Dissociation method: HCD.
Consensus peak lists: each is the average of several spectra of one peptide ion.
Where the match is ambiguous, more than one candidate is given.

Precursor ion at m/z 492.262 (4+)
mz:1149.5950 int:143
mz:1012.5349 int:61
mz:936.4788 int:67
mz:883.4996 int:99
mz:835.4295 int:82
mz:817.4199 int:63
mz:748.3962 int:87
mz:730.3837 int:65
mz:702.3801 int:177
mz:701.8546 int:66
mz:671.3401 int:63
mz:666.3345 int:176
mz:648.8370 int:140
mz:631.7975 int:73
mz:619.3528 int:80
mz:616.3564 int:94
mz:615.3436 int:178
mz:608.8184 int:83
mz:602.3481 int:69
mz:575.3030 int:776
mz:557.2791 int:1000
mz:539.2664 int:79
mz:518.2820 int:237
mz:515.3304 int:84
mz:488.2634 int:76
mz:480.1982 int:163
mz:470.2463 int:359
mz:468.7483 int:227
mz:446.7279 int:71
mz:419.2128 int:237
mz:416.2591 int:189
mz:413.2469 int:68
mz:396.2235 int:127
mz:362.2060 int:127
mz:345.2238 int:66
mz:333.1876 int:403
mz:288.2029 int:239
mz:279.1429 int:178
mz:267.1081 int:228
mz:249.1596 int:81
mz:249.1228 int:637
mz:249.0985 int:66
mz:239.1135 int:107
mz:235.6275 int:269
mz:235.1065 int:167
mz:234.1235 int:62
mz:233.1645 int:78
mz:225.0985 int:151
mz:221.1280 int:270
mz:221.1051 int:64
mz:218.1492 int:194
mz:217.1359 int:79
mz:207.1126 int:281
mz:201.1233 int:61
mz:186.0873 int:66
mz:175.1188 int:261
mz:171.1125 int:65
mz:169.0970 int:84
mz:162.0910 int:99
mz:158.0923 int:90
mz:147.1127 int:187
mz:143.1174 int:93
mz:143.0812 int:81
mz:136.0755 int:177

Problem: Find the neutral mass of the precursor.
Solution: By the relation M = (m/z − 1.00728) × 4, M is 1965.019 Da.

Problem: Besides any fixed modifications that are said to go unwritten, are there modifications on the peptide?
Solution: None.

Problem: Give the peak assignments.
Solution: 175.12 y1 +R, 333.19 y3 +GT, 470.25 y4 +H, 235.63 y4++, 557.28 y5 +S, 279.14 y5++, 267.11 b2 +HE, 419.21 b7++, 468.75 b8++ +V, 518.28 b9++ +V, 1149.60 b10 +N, 575.30 b10++, 648.84 b11++ +F, 158.09 y1-NH3, 539.27 y5-H2O, 1012.53 y9-H2O, 249.10 b2-H2O, 239.11 a2, 201.12 int IS, 225.10 int SH

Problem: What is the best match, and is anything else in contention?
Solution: HEVSRLDVVNFISHGTR (confidence 0.99)

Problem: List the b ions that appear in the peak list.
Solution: b2, b7, b8, b9, b10 and b11.

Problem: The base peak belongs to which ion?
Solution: m/z 557.2791 represents y5, namely the last 5 residues (SHGTR), charge 1+.

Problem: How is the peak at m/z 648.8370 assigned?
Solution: It is b11++ at m/z 648.8370: the first 11 residues (HEVSRLDVVNF), charge 2+.